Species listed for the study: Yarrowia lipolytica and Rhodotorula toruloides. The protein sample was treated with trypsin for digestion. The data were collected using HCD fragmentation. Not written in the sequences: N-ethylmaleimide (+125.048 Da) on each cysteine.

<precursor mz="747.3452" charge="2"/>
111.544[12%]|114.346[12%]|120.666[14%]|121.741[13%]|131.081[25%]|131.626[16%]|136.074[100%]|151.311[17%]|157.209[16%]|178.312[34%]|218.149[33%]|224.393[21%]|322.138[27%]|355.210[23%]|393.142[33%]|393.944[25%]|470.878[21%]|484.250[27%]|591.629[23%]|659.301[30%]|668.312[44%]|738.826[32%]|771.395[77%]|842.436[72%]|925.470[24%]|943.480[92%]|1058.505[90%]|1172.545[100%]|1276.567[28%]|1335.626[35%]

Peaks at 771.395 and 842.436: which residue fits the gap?
The residue mass of alanine (A) is 71.037, which matches the gap of 71.041.

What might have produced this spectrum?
{"SAYNDTASSLEHAK": "confident, 99%"}

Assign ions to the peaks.
131.081: a2 | 136.074: immonium Y | 218.149: y2 | 322.138: b3 | 355.210: y3 | 393.142: int YND | 484.250: y4 | 659.301: y12-H2O++ | 668.312: y12++ | 738.826: p-NH3++ | 771.395: y7 | 842.436: y8 | 925.470: y9-H2O | 943.480: y9 | 1058.505: y10 | 1172.545: y11 | 1335.626: y12

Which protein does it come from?
RHTO0S15e00320g1_1 (RHTO0S_15e00320g, A0A061BE73, Rhodotorula toruloides), residues 390 to 403; number of other genes with the same peptide: 3.

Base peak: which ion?
The ion observed at m/z 1172.545 is y11. It represents the last 11 residues (NDTASSLEHAK), charge 1+.

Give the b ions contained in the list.
b3.

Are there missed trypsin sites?
Zero.